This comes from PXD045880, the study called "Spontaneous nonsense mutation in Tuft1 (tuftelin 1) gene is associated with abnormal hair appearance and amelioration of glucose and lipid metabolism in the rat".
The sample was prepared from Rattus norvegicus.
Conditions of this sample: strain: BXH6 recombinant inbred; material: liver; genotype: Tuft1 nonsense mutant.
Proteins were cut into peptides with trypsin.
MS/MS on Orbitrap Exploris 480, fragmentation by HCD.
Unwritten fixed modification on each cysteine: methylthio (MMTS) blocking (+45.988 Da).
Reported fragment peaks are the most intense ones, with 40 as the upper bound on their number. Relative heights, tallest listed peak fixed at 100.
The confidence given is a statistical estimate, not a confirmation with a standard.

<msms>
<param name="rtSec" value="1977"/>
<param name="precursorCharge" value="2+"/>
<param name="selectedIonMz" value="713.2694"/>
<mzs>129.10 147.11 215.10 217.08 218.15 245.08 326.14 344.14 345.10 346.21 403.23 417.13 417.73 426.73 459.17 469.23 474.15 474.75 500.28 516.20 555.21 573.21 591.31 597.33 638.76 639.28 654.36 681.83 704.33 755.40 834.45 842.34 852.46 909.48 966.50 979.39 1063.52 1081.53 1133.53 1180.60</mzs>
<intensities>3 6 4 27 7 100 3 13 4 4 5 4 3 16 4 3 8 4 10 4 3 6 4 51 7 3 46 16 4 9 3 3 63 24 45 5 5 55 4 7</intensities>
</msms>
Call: CPAEHEEDMYR
Confidence: probable
Calculated mass: 1424.5159 Da
Precursor mass error: +5.8 ppm
Intensity explained: 3%
Protein: ubiquitinyl hydrolase 1 (Otulin, B0BMY6)
Residues: 47-57
Residues the ladder does not order: P2-E4, E6-R11
Explained peaks: y10++ 638.76 | y6 842.34 | y7 979.39
Apparently also in the isolation window: DEVDGGPTGPPGGAAK/2 at m/z 712.84, with y1 147.11 | y2 218.15 | b2 245.08 | b3 344.14 | y4 346.21 | y5 403.23 | b4 459.17 | y6 500.28 | b5 516.20 | b6 573.21 | y7 597.33 | y8 654.36 | y9 755.40 | y10 852.46 | y11 909.48 | y12 966.50 | y13 1081.53 | y14 1180.60